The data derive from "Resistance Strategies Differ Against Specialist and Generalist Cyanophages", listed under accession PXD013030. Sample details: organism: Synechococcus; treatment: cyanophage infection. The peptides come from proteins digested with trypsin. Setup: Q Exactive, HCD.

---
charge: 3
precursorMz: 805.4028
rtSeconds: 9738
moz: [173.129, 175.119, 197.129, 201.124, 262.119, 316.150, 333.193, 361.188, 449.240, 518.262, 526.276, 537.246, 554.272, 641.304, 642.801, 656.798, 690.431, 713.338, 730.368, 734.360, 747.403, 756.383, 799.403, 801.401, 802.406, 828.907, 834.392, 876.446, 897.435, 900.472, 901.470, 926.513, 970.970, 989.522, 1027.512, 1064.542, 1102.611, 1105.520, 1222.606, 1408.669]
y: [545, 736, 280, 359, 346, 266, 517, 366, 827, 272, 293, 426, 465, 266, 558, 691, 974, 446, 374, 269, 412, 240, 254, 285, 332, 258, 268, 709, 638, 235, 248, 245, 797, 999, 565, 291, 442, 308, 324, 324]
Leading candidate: FGGVIFHEAC(cam)GHLLETTQIER
Confidence: almost certain, 99%
Also possible: none close
Modifications: carbamidomethylation on C10
Elemental formula: C107H164N30O32S
Precursor error: +0.7 ppm
Bonds covered: 11 of 20
Matched peaks: y1 +R 175.119, y6 747.403, y7 +E 876.446, y8 +L 989.522, y9 +L 1102.611, y14++ 828.907, y15++ +H 897.435, y16++ +F 970.970, y17++ +I 1027.512, y20+++ +GGV 756.383, b3 +FGG 262.119, b4 +V 361.188, b12++ 656.798, b13++ +L 713.338, y6-NH3 730.368, a4 333.193, precursor-H2O+++ 799.403